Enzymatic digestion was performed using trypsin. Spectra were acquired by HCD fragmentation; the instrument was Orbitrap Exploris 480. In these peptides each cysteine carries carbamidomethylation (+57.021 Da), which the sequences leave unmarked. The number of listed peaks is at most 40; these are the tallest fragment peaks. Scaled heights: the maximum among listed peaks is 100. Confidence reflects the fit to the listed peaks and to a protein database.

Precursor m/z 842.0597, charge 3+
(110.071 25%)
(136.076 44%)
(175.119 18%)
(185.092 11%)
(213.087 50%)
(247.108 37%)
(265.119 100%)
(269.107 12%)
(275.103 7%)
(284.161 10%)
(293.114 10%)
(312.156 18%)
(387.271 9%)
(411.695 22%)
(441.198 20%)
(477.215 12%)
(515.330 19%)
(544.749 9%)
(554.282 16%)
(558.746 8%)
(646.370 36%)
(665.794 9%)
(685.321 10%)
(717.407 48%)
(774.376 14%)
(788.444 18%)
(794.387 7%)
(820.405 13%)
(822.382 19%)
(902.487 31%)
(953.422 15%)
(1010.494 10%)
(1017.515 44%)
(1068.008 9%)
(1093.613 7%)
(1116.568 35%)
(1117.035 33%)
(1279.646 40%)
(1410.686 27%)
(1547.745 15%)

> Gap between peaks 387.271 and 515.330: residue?
Between the peaks lies a gap of 128.059, matching glutamine (Q), for which the residue mass is 128.059.

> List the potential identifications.
EYPDVELMHMYVDNAAMQLVR [99%]

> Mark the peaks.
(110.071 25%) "immonium H"
(136.076 44%) "immonium Y"
(175.119 18%) "y1"
(185.092 11%) "PD-28 internal"
(213.087 50%) "PD internal"
(247.108 37%) "n/a"
(265.119 100%) "a2"
(269.107 12%) "MH internal"
(275.103 7%) "b2-18"
(284.161 10%) "n/a"
(293.114 10%) "b2"
(312.156 18%) "PDV internal"
(387.271 9%) "y3"
(411.695 22%) "n/a"
(441.198 20%) "PDVE internal"
(477.215 12%) "n/a"
(515.330 19%) "y4"
(544.749 9%) "n/a"
(554.282 16%) "PDVEL internal"
(558.746 8%) "n/a"
(646.370 36%) "y5"
(665.794 9%) "n/a"
(685.321 10%) "PDVELM internal"
(717.407 48%) "y6"
(774.376 14%) "y13^2"
(788.444 18%) "y7"
(794.387 7%) "n/a"
(820.405 13%) "n/a"
(822.382 19%) "n/a"
(902.487 31%) "y8"
(953.422 15%) "n/a"
(1010.494 10%) "y17^2"
(1017.515 44%) "y9"
(1068.008 9%) "y18^2"
(1093.613 7%) "n/a"
(1116.568 35%) "n/a"
(1117.035 33%) "n/a"
(1279.646 40%) "y11"
(1410.686 27%) "y12"
(1547.745 15%) "y13"

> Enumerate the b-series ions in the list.
b2.

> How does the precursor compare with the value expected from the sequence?
Calculation gives m/z 842.0605, hence an error of -0.9 ppm.